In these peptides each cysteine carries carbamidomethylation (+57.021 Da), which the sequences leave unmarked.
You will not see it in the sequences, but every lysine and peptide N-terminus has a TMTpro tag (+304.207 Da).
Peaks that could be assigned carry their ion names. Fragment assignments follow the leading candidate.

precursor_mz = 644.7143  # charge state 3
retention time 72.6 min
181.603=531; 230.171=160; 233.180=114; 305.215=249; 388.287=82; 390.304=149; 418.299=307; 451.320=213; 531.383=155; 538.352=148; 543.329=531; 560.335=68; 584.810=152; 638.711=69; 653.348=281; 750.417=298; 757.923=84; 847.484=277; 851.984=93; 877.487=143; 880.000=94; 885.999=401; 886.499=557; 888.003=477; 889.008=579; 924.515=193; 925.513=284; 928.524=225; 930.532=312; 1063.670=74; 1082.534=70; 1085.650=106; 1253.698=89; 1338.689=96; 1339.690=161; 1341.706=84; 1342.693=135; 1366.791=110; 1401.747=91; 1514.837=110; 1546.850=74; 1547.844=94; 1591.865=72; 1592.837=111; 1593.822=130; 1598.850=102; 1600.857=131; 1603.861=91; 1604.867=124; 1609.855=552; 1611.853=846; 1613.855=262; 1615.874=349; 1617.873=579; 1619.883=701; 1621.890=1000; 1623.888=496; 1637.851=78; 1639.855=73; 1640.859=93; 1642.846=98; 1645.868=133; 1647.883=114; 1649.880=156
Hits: no peptide assigned
Precursor neutral mass: 1931.121 Da

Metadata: The sample material stems from Mus musculus. Conditions of this sample: multiplex: pooled TMTpro-16plex channels of mixed experimental conditions. Digestion enzyme: trypsin. Instrument: Orbitrap Eclipse (fragmentation by HCD).